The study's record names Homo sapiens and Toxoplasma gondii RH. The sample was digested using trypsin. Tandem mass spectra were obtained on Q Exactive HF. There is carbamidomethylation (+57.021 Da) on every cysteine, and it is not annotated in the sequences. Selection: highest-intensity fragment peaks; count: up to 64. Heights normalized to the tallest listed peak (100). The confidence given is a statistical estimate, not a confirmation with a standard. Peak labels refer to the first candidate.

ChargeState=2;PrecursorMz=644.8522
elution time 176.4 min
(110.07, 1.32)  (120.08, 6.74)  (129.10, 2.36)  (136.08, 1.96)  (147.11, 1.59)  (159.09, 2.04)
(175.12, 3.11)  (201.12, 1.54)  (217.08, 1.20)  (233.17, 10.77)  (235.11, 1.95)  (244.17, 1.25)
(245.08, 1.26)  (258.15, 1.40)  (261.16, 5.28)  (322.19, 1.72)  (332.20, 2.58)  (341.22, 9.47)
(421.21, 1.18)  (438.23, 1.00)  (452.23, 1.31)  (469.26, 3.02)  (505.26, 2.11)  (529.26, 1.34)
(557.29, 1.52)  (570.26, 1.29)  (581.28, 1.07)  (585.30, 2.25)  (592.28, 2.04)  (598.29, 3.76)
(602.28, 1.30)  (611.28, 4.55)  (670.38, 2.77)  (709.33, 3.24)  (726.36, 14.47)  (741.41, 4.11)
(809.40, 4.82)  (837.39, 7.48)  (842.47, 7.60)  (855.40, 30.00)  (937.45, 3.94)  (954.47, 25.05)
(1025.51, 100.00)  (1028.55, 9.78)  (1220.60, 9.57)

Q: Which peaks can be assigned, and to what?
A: 147.11 -> y1+ +K | 244.17 -> y2+ +P | 341.22 -> y3+ +P | 557.29 -> y5+ +SE | 670.38 -> y6+ +L | 741.41 -> y7+ +A | 842.47 -> y8+ +T | 1028.55 -> y9+ +W | 261.16 -> b2+ +FL | 129.10 -> y1-H2O+ | 233.17 -> a2+ | 120.08 -> imm. F | 159.09 -> imm. W

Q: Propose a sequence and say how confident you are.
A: FLWTALSEPPK (firm, 99%)
Probably mixed in: FIAVEQEFFR (2+), giving 175.12 -> y1+ | 322.19 -> y2+ | 332.20 -> b3+ | 469.26 -> y3+ | 726.36 -> y5+ | 855.40 -> y6+ | 954.47 -> y7+ | 1025.51 -> y8+